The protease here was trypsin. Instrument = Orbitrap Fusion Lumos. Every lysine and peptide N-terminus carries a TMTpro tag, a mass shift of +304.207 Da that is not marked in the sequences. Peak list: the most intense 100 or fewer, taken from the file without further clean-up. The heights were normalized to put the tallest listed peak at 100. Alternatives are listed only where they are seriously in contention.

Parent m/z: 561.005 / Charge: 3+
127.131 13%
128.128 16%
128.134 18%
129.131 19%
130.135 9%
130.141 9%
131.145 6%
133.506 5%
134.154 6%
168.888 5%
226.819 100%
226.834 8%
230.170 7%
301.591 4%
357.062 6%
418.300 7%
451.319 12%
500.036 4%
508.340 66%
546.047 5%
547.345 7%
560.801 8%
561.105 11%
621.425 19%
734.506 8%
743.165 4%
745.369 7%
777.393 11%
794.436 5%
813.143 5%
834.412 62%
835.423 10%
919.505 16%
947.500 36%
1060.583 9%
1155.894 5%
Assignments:
- y1, 451.319
- y2, 508.340
- y3, 621.425
- y4, 734.506
- b1, 418.300
- b2, 547.345
- b4, 777.393
- b5, 834.412
- b6, 947.500
- b7, 1060.583
- a6, 919.505
- reporter ion, 127.131
- reporter ion, 128.128
- reporter ion, 128.134
- reporter ion, 129.131
- reporter ion, 130.135
- reporter ion, 130.141
- reporter ion, 131.145
- reporter ion, 134.154
- b5+i, 835.423
Suggested sequence: LEDDGILIGK (0.50) or LEDDGILLGK (0.50)